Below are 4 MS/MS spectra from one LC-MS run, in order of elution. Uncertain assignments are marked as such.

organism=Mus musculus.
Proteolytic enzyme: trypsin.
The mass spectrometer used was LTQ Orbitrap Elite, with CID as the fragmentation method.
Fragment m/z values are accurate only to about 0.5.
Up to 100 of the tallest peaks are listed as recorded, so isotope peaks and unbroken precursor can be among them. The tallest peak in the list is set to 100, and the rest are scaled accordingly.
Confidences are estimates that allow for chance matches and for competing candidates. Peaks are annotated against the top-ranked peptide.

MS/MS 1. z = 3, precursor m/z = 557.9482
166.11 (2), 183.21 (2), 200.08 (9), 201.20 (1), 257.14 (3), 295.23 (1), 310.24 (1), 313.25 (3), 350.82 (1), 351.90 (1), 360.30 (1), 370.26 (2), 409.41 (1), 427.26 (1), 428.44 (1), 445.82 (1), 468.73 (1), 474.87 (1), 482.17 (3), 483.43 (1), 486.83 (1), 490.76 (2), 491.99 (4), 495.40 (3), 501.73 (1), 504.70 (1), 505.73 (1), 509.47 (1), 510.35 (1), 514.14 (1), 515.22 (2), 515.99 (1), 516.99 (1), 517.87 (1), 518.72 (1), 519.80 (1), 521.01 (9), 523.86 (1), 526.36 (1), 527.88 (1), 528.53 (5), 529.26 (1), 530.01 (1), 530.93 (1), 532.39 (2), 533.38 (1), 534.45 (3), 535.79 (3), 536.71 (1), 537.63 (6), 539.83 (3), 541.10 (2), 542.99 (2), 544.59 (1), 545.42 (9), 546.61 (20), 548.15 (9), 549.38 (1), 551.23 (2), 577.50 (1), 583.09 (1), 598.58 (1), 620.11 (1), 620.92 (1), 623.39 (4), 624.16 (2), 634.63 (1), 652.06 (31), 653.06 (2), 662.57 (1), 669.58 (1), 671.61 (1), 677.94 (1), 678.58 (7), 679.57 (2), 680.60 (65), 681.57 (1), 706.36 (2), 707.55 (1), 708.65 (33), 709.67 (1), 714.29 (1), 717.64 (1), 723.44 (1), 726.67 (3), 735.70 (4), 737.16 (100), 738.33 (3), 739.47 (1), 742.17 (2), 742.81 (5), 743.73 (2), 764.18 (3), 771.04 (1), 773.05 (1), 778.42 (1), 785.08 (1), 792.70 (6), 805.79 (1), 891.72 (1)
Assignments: y12^2+ = 623.39, y13^2+ +G = 652.06, y14^2+ +G = 680.60, y15^2+ +I = 737.16, b2 +AQ = 200.08, b3 +I = 313.25, y3-H2O = 257.14
Candidate: AQIGGPEAGK[Carbamidomethyl]SEQSGAK
How sure: unlikely, 20%
Competing matches: AQIGGPE[Carbamidomethyl]AGKSEQSGAK - unlikely, 10%
Same sequence; the site is what is uncertain.

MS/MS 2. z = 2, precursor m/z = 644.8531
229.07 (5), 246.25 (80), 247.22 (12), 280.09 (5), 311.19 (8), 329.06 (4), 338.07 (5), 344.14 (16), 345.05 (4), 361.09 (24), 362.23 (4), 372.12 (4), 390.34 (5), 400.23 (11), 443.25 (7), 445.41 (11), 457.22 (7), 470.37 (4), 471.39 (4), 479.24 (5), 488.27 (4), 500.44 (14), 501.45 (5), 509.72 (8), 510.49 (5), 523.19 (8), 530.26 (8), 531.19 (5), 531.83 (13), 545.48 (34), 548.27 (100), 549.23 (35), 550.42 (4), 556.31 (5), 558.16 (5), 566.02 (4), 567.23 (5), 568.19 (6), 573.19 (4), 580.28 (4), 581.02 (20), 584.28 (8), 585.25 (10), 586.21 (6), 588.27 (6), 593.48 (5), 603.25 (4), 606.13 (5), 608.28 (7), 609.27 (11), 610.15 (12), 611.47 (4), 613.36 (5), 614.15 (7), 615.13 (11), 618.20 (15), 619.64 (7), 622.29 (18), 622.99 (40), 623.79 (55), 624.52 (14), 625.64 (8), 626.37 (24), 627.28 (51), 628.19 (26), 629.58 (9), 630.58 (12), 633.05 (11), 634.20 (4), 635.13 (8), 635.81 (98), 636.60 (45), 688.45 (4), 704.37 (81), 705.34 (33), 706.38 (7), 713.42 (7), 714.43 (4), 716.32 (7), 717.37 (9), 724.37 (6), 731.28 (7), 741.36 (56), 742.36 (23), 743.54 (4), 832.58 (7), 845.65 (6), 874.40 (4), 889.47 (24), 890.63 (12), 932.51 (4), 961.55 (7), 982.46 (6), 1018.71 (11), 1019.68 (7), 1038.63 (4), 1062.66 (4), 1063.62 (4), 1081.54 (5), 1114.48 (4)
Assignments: y2 +YR = 338.07, y4 +PL = 548.27, y6 +GV = 704.37, y7 +K[Carbamidomethyl] = 889.47, y7^2+ = 445.41, y8 +E = 1018.71, y8^2+ = 509.72, y9^2+ +A = 545.48, y10^2+ +A = 581.02, y11^2+ +G = 609.27, b5 = 400.23, b6 +K[Carbamidomethyl] = 585.25, b8 +GV = 741.36, b11 +PLY = 1114.48, y4-H2O = 530.26, b6-H2O = 567.23, b6-NH3 = 568.19, b8-NH3 = 724.37, a5 = 372.12, prec-H2O^2+ = 635.81, y4 13C = 549.23, y6 13C = 705.34, b8 13C = 742.36, y7 13C = 890.63, y8 13C = 1019.68
Candidate: AGAAEK[Carbamidomethyl]GVPLYR
How sure: likely, 70%

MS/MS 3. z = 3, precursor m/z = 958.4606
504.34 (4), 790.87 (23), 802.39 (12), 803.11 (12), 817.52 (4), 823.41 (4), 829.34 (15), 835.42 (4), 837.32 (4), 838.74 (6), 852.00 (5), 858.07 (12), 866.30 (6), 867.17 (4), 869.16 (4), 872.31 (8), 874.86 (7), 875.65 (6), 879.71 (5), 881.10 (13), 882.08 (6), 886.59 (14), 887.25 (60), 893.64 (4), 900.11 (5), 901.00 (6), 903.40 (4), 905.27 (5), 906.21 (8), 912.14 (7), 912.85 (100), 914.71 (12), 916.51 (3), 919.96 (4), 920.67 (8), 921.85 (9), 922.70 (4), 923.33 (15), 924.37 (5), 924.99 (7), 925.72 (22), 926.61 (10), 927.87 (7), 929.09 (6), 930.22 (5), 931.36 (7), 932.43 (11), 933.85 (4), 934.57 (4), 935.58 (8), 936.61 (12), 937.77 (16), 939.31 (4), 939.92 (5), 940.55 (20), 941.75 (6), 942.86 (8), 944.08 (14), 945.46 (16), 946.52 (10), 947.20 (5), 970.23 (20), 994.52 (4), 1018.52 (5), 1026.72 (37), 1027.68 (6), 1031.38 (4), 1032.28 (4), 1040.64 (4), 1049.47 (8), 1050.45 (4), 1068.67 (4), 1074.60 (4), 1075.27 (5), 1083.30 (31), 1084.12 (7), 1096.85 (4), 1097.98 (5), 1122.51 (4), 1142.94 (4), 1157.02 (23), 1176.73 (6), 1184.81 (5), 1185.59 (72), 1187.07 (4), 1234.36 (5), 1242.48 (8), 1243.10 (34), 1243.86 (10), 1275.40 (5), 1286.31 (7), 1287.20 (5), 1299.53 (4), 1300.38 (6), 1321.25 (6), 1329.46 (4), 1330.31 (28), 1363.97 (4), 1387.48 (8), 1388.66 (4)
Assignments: y7 = 866.30, y8 +Q = 994.52, y9 +K = 1122.51, y13^2+ = 802.39, y15^2+ +GY = 912.85, y16^2+ +D = 970.23, y17^2+ +I = 1026.72, y18^2+ +L = 1083.30, y19^2+ +F = 1157.02, y20^2+ +G = 1185.59, y21^2+ +N[Deamidated] = 1243.10, y22^3+ +S = 858.07, y23^3+ +S = 887.25, y24^2+ +D = 1387.48, b5 = 504.34, b9 = 934.57, b10 +D = 1049.47, y7 13C = 867.17, b10 13C = 1050.45
Candidate: VDSSN[Deamidated]GFLIDGYPREVKQGEEFEQK selected as M+1
How sure: probable, 90%
Calculated mass: 2871.3563 Da
Stretches of unproven order: G11-Y12, P13-V16, G19-K25

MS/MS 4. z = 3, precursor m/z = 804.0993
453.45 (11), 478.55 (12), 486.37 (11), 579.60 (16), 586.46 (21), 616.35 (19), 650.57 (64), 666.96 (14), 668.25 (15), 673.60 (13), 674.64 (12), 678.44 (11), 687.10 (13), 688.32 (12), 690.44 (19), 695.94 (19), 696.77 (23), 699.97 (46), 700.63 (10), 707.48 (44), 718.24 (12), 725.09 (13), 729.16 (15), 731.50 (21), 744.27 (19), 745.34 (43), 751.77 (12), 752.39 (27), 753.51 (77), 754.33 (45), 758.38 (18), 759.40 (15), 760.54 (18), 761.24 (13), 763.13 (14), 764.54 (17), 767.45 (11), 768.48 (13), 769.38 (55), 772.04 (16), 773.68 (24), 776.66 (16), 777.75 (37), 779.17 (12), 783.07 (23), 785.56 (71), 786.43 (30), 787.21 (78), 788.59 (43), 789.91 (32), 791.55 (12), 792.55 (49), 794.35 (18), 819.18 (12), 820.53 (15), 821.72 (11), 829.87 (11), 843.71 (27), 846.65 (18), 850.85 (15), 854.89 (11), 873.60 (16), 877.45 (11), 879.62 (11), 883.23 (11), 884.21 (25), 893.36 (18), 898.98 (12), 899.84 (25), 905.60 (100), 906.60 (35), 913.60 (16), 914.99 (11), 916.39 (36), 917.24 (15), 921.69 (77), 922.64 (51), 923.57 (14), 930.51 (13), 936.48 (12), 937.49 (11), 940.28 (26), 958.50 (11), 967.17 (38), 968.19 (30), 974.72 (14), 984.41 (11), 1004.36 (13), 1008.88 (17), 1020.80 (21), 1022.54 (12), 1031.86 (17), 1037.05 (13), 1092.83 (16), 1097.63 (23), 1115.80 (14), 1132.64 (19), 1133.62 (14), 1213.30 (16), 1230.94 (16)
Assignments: y4 = 478.55, y5 +T = 579.60, y6 +Q = 707.48, y7 +L = 820.53, y8 +T = 921.69, y9 +V = 1020.80, y13^2+ = 753.51, b7 = 792.55, b8 +L = 905.60, b10 +PL = 1115.80, b13^2+ +DC[Carbamidomethyl]V = 745.34, b16^2+ +TLQ = 916.39, b17^2+ +T = 967.17, b8 13C = 906.60, y8 13C = 922.64
Candidate: [Carbamidomethyl]-IGVDNHVLPLDC[Carbamidomethyl]VTLQTFLAK
How sure: unlikely, 35%
Competing matches: IGVDNH[Carbamidomethyl]VLPLDC[Carbamidomethyl]VTLQTFLAK - unlikely, 20%; IGVD[Carbamidomethyl]NHVLPLDC[Carbamidomethyl]VTLQTFLAK - unlikely, 10%
Same sequence; the site is what is uncertain.